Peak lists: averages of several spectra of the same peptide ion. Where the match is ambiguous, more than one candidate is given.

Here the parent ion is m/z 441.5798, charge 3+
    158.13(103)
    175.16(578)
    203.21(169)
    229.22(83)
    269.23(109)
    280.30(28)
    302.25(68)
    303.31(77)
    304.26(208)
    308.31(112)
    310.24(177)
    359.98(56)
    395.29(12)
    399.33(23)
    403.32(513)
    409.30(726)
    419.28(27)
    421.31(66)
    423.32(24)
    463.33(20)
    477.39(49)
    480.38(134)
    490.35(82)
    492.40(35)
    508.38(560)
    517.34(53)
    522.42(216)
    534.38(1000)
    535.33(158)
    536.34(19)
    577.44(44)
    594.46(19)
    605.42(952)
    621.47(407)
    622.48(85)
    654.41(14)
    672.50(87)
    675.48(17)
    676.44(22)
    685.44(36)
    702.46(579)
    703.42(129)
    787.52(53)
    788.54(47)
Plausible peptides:
1. VTHAVLPAMVER (very high)
Elemental formula: C58H99N17O16S | Calculated mass: 1321.7176 Da | Order not shown by the fragments: V1-A4
Peak annotations: y1-NH3 (158.13), y1 (175.16), b6-H2O^2+ (302.25), y5^2+ (303.31), y2 (304.26), a3 (310.24), b7^2+ (359.98), y7-H2O^2+ (399.33), y3 (403.32), b4 (409.30), a5 (480.38), b5-H2O (490.35), b5 (508.38), y4-NH3 (517.34), y4 (534.38), y4 isotope (535.33), y5 (605.42), b6 (621.47), b6 isotope (622.48), y6-NH3 (685.44), y6 (702.46), y6 isotope (703.42)

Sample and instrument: Taxonomy: Zea mays. Fragmentation used: HCD. The fragment scans are low resolution (about ±0.5 m/z).